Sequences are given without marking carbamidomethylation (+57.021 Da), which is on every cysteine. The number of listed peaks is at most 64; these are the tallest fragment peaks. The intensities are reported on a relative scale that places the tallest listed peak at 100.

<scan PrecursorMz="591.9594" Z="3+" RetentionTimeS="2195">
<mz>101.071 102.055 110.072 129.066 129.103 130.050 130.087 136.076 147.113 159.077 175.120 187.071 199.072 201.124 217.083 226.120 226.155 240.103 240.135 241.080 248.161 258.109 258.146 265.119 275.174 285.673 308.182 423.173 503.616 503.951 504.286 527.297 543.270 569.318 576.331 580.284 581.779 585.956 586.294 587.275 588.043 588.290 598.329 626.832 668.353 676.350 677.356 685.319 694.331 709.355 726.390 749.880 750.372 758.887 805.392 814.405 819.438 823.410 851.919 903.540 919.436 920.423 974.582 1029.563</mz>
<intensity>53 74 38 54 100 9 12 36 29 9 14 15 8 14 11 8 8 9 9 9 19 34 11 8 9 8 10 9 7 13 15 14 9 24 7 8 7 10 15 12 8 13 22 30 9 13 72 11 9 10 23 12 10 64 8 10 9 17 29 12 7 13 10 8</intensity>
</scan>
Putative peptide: AGEYTDYAAQKAKETK 99%
Mods: none
Molecular formula: C77H120N20O28
Mass error: -1.0 ppm
Explained intensity: 66%
Backbone bonds with an ion: 9 of 15
Precursor neutral mass: 1772.856 Da
Order taken from the database: Y7-K11, A12-E14
Peak annotations: 101.071 is a2+, 102.055 is Imm-E, 129.066 is b2+, 129.103 is y1-H2O+, 130.087 is y1-NH3+, 136.076 is Imm-Y, 147.113 is y1+, 159.077 is internal GE-CO, 187.071 is internal GE, 199.072 is internal TD-H2O, 217.083 is internal TD, 240.135 is internal KE-H2O, 248.161 is y2+, 258.109 is b3+, 258.146 is internal KE, 265.119 is internal YT, 569.318 is y10++, 576.331 is y5+, 585.956 is precursor-H2O+++, 586.294 is precursor-H2O+++ isotope, 626.832 is y11++, 668.353 is y12-H2O++, 677.356 is y12++, 749.880 is y13-H2O++, 750.372 is y13-NH3++, 758.887 is y13++, 814.405 is y14-H2O++, 823.410 is y14++, 851.919 is y15++

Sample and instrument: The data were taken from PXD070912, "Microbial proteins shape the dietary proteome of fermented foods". The sample: material: tempeh; extract: SDS lysate, S-Trap tryptic peptides. The protein sample was treated with trypsin for digestion. Fragment spectra were generated by HCD and measured on Orbitrap Exploris 480.